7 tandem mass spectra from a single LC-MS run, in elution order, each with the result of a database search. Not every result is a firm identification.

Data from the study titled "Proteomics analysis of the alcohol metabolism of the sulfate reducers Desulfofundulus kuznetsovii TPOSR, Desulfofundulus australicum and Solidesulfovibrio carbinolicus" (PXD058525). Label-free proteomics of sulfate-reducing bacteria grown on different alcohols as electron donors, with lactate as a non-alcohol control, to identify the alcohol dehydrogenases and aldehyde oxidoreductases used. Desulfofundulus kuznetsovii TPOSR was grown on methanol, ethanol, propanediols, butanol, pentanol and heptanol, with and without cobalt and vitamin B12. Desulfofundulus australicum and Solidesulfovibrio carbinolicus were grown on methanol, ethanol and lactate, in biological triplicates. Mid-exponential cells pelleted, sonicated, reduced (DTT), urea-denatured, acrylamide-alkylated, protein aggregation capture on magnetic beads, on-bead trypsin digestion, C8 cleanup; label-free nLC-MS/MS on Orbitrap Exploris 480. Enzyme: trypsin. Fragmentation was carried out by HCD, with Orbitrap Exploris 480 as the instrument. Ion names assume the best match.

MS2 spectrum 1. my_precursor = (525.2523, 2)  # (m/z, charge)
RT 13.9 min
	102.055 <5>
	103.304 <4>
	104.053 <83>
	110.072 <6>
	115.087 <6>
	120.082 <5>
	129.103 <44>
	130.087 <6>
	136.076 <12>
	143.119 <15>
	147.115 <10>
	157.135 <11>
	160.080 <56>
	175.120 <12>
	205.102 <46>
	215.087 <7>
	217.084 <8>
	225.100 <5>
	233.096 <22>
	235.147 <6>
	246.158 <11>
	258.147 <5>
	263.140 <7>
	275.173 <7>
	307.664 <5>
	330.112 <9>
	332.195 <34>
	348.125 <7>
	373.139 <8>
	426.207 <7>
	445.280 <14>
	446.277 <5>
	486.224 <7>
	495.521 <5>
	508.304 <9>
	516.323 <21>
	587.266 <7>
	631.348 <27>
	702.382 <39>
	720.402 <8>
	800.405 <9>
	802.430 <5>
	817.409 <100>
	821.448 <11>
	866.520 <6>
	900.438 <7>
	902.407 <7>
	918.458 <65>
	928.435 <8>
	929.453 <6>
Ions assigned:
817.409  y8
104.053  M immonium
918.458  y9
205.102  a2
129.103  y1-H2O
702.382  y7
332.195  y3
631.348  y6
233.096  b2
516.323  y5
445.280  y4
147.115  y1
330.112  b3-H2O
217.084  internal-TD
373.139  internal-DADA
215.087  b2-H2O
348.125  b3
275.173  y2
130.087  y1-NH3
258.147  y2-NH3
307.664  y6-NH3++
Hits:
1. MTDADALGQK (confidence 0.99)
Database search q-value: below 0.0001

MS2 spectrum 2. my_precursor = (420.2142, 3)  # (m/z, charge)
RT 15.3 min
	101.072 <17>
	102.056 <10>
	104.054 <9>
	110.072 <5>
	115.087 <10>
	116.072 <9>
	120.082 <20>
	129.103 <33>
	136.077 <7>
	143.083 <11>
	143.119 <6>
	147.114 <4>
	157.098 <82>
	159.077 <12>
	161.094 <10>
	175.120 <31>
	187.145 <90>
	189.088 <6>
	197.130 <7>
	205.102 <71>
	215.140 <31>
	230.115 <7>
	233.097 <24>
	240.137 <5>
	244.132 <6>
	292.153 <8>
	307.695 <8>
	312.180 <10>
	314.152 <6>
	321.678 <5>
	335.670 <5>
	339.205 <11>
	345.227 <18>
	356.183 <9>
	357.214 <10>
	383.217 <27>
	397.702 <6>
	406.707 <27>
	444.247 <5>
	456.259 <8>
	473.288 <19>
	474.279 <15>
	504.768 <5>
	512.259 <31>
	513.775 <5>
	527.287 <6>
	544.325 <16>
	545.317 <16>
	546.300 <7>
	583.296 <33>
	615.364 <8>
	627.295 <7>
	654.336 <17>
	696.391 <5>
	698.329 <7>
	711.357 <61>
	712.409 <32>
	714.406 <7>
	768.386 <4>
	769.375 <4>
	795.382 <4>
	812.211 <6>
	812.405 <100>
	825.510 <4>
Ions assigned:
812.405  y8
187.145  internal-TI-CO
205.102  a2
711.357  y7
583.296  y5
215.140  internal-TI
512.259  y4
175.120  y1
406.707  y8++
383.217  y3
233.097  b2
654.336  y6
159.077  internal-TG
143.083  internal-AA
115.087  internal-AA-CO
102.056  E immonium
312.180  y2
356.183  y7++
104.054  M immonium
292.153  y5++
197.130  internal-TI-H2O
230.115  internal-TGA
397.702  y8-H2O++
504.768  y10-H2O++
513.775  y10++
110.072  H immonium
795.382  y8-NH3
Hits:
1. TMTITGAAEAHR (confidence 0.99)
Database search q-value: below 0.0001
Further peaks fit a co-eluting peptide: TSDKLPAAQGLR, 3+, precursor 419.57. Ions: b2 189.088, y3 345.227, y4 473.288, y5 544.325, y6 615.364

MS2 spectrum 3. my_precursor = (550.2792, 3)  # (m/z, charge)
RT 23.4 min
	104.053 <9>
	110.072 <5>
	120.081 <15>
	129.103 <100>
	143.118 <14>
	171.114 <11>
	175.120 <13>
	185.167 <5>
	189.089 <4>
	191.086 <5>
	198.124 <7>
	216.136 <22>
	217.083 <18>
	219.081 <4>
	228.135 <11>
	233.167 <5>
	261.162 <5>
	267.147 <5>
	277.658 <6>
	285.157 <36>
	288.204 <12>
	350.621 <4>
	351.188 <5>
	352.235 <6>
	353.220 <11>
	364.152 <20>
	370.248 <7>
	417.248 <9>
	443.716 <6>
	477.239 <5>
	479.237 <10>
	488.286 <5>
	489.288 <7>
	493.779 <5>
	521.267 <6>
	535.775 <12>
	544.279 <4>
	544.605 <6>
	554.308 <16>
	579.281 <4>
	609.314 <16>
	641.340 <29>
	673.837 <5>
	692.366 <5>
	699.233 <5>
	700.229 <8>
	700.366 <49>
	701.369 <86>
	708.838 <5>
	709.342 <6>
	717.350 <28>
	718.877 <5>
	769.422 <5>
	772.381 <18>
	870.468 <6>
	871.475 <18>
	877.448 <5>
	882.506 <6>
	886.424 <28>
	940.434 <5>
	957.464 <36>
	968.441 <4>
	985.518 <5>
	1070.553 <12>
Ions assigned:
957.464  y8
285.157  b3-H2O
641.340  y5
717.350  y12++
886.424  y7
216.136  b2
364.152  internal-SEF
772.381  y6
217.083  internal-SE
609.314  y10++
554.308  y4
120.081  F immonium
175.120  y1
1070.553  y9
288.204  y2
535.775  y9++
479.237  y8++
417.248  y3
104.053  M immonium
198.124  b2-H2O
709.342  y12-NH3++ iso1
277.658  y4++
544.605  p-NH3+++
521.267  y13+++
443.716  y7++
940.434  y8-NH3
692.366  b6
477.239  internal-SEFL
673.837  y11++
877.448  b8
233.167  internal-FL-CO
708.838  y12-NH3++
261.162  internal-FL
110.072  H immonium
191.086  internal-MS-CO
579.281  b5
189.089  internal-SE-CO
544.279  p-H2O+++
219.081  internal-MS
Hits:
1. SKSEFLANMSHEIR (confidence 0.99)
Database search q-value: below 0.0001

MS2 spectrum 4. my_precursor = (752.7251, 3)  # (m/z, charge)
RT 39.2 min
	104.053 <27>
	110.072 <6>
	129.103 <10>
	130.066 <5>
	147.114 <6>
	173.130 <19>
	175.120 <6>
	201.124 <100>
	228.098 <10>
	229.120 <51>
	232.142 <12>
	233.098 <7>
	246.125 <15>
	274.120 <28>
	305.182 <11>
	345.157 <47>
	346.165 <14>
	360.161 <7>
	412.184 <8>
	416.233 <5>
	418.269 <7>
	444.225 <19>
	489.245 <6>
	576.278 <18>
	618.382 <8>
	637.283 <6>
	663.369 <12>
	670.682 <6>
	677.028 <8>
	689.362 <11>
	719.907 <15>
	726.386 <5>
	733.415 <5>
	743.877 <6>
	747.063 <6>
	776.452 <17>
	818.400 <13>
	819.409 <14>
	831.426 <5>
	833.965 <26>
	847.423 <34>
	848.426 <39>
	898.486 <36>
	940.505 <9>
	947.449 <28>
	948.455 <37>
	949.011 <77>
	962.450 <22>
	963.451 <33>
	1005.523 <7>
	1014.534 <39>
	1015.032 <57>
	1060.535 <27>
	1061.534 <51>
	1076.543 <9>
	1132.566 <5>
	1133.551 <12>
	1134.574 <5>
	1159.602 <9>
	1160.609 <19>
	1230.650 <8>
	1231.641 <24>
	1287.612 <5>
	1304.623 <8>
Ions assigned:
201.124  a2
949.011  y17++
1015.032  y18++ iso1
229.120  b2
1014.534  y18++
898.486  y16++
104.053  M immonium
833.965  y15++
776.452  y14++
719.907  y13++
663.369  y12++
305.182  y3
129.103  y1-H2O
940.505  y17-NH3++
618.382  y6
1005.523  y18-H2O++
233.098  internal-MT
360.161  b3
418.269  y4
147.114  y1
110.072  H immonium
733.415  y7
Hits:
1. DLMTEDLIALRHDDSLLSAK (confidence 0.99)
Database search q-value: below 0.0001
Further peaks fit a co-eluting peptide: SWAVIEELSAADGR, 2+, precursor 752.38. Ions: y1 175.120, y2 232.142, b2 274.120, b3 345.157, b4 444.225, y5 489.245, y6 576.278, y7 689.362, y8 818.400, y9 947.449, y10 1060.535, y11 1159.602

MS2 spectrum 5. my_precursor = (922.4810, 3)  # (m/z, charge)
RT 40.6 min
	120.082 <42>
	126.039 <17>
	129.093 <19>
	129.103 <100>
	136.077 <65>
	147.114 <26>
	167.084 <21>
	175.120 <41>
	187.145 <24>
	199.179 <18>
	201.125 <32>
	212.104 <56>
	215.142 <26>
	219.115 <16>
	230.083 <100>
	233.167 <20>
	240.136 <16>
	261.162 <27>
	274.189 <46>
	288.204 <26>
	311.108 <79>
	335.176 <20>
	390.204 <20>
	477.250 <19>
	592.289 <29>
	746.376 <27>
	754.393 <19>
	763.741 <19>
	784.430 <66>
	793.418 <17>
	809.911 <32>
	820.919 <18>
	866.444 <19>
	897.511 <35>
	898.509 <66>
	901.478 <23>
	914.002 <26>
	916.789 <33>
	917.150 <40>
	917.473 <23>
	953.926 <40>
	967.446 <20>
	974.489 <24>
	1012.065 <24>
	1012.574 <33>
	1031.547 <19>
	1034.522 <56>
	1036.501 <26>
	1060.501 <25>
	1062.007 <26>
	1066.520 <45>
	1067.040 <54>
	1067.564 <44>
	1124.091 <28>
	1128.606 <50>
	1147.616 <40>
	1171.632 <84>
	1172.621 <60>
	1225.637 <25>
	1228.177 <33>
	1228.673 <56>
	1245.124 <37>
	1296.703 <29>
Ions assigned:
1171.632  y22++
311.108  b2
784.430  y7
898.509  y17++
136.077  Y immonium
1228.673  y23++ iso1
274.189  y2
175.120  y1
897.511  y8
1012.574  y19++ iso1
1228.177  y23++
916.789  p-NH3+++
1296.703  y12
1012.065  y19++
Hits:
1. YM[Oxidation]ISTMNLGLTEVGDKVLPLGQDVR (confidence 0.90)
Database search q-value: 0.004

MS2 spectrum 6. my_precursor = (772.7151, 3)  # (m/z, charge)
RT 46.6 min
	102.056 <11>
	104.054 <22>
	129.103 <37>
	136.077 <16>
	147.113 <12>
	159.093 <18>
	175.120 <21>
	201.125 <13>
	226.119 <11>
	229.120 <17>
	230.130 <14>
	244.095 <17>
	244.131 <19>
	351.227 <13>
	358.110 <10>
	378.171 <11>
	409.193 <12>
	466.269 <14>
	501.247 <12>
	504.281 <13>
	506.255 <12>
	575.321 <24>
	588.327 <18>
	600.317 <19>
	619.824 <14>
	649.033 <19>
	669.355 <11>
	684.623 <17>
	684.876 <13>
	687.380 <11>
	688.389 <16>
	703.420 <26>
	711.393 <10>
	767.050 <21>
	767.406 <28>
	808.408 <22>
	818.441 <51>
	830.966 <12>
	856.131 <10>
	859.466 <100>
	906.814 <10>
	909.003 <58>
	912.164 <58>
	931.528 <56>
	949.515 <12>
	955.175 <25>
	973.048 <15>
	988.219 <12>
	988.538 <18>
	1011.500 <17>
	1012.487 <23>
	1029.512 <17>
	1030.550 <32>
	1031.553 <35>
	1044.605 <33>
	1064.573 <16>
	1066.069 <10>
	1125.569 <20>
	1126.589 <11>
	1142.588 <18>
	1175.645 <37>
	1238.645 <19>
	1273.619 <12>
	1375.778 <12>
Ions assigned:
129.103  y1-H2O
1012.487  y8
808.408  y13++
104.054  M immonium
767.050  p-NH3+++
1125.569  y9
1238.645  y10
1011.500  b17-NH3++
244.095  b2
136.077  Y immonium
619.824  y10++
147.113  y1
669.355  y11++
358.110  b3-NH3
Hits:
1. QDMLNVYDVLLHDHVVM[Oxidation]MK (confidence 0.55)
2. QDMLNVYDVLLHDHVVMM[Oxidation]K (confidence 0.35)
Same sequence; the site is what is uncertain.
Further peaks fit a co-eluting peptide: WADKVGGDISIMLLDKASLER, 3+, precursor 773.08. Ions: y1 175.120, b4 501.247, y4 504.281, y5 575.321, b5 600.317, y7 818.441, y8 931.528, b10 1029.512, y9 1044.605, b11 1142.588, y10 1175.645, y12 1375.778

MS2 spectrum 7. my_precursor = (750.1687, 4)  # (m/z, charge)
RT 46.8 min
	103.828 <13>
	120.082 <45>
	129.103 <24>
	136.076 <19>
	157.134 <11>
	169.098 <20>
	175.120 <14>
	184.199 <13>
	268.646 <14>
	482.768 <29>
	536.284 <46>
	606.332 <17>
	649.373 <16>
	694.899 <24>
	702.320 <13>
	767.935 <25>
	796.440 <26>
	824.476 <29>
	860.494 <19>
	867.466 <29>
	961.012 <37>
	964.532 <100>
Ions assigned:
964.532  y8
536.284  y4
120.082  F immonium
961.012  b19++
824.476  b16++
867.466  y7
482.768  y8++
796.440  y6
767.935  b15++
169.098  internal-PA
136.076  Y immonium
649.373  y5
175.120  y1
268.646  y4++
Hits:
1. KHSPLVLGVGVGENFLASDIPAFLPYTR (confidence 0.90)
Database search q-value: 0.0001